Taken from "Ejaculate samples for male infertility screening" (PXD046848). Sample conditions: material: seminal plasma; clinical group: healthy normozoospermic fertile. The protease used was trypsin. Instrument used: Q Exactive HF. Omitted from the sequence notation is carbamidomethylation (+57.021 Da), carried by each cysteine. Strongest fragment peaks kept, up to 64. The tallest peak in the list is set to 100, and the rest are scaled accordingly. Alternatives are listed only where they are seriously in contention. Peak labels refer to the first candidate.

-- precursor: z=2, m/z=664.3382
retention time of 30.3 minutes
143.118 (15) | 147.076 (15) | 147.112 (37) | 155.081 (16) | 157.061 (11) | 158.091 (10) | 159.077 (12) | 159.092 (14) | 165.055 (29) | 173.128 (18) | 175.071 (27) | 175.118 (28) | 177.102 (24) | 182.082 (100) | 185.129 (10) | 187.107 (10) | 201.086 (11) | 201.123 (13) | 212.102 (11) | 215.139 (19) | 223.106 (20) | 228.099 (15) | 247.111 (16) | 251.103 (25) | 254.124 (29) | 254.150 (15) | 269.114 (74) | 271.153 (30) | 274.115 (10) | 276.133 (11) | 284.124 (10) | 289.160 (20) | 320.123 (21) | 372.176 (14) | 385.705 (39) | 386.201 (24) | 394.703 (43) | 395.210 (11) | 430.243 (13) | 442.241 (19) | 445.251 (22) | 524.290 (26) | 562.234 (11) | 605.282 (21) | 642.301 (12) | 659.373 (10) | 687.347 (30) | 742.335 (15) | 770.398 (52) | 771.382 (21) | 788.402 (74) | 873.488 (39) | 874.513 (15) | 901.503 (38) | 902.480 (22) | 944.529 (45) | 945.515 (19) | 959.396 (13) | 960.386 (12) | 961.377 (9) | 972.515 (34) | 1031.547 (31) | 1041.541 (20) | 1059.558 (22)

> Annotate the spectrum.
182.082 (y1 +Y), 269.114 (y2 +S), 271.153 (b2 +NR), 524.290 (b5 +PGV), 687.347 (b6 +Y), 788.402 (b7 +T), 394.703 (b7^2), 901.503 (b8 +L), 972.515 (b9 +A), 1059.558 (b10 +S), 251.103 (y2-18), 254.124 (b2-17), 770.398 (b7-18), 771.382 (b7-17), 385.705 (b7-18^2), 442.241 (b8-18^2), 1041.541 (b10-18), 873.488 (a8), 944.529 (a9), 147.076 (int. SS-28), 155.081 (int. PG), 157.061 (int. SS-18), 159.077 (int. AS), 175.071 (int. SS), 185.129 (int. LA), 215.139 (int. TL), 254.150 (int. PGV)

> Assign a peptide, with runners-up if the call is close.
NRPGVYTLASSY - 99%

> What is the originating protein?
Prostasin (PRSS8, Q16651), residues 266 to 277.

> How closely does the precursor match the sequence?
The expected m/z is 664.3357, making the error +3.8 ppm.